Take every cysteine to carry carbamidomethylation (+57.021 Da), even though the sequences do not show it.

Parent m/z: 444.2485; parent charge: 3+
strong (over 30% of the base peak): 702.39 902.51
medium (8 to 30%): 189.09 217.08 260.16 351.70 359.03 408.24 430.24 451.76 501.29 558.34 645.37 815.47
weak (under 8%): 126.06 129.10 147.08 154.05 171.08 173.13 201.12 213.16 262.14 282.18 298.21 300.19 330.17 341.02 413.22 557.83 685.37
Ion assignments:
- 430.24: y4
- 558.34: y5
- 645.37: y6
- 702.39: y7
- 351.70: y7++
- 815.47: y8
- 408.24: y8++
- 902.51: y9
- 451.76: y9++
- 501.29: y10++
- 557.83: y11++
- 217.08: b2
- 330.17: b3
- 413.22: y4-NH3
- 685.37: y7-NH3
- 189.09: a2
- 173.13: int. SI-CO
- 201.12: int. SI
- 213.16: int. LV
- 282.18: int. LVS-H2O
- 300.19: int. LVS
Hits:
1) SELVSIGSKPSAR [very high, 99%]
Bonds covered: 8 of 12
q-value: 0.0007
Species: Homo sapiens

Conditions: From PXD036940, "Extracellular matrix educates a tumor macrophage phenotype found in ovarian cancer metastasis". The sample material stems from Homo sapiens. Protein digestion was performed with trypsin. MS/MS acquired on Q Exactive.